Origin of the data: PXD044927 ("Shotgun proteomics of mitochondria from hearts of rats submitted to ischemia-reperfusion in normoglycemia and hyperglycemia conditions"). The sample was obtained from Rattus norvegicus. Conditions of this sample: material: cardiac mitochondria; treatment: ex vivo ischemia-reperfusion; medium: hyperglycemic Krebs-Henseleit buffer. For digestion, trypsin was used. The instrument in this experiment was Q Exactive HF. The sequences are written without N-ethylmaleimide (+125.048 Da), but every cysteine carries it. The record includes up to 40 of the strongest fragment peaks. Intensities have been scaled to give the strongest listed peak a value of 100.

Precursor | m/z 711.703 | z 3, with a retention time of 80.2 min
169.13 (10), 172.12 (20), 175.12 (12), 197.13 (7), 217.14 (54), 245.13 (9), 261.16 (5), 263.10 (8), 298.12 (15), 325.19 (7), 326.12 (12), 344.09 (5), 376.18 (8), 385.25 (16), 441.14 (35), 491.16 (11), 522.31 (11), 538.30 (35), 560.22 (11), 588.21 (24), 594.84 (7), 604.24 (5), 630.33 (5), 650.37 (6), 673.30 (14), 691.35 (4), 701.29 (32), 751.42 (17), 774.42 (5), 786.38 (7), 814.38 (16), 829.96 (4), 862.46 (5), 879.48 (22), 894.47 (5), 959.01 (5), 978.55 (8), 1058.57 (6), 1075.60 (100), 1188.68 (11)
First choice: MIPCDFLIPVQTQHPIR
Est. probability: 99%
Elemental formula: C97H153N25O25S2 | Intensity explained: 88% | Measured neutral mass: 2132.087 Da
Peak annotations:
internal-PV-CO	169.13
y1	175.12
internal-PV	197.13
a2	217.14
b2	245.13
internal-FL	261.16
internal-DF	263.10
internal-PC-CO	298.12
internal-PVQ	325.19
internal-PC	326.12
internal-CD	344.09
internal-DFL	376.18
y3	385.25
internal-PCD	441.14
internal-CDF	491.16
y4	522.31
y9²⁺	538.30
internal-PCDF	588.21
y10²⁺	594.84
internal-CDFL	604.24
y15³⁺	630.33
y5	650.37
internal-PVQTQH	691.35
internal-PCDFL	701.29
y6	751.42
internal-PCDFLI	814.38
y7-NH3	862.46
y7	879.48
y8	978.55
y9-NH3	1058.57
y9	1075.60
y10	1188.68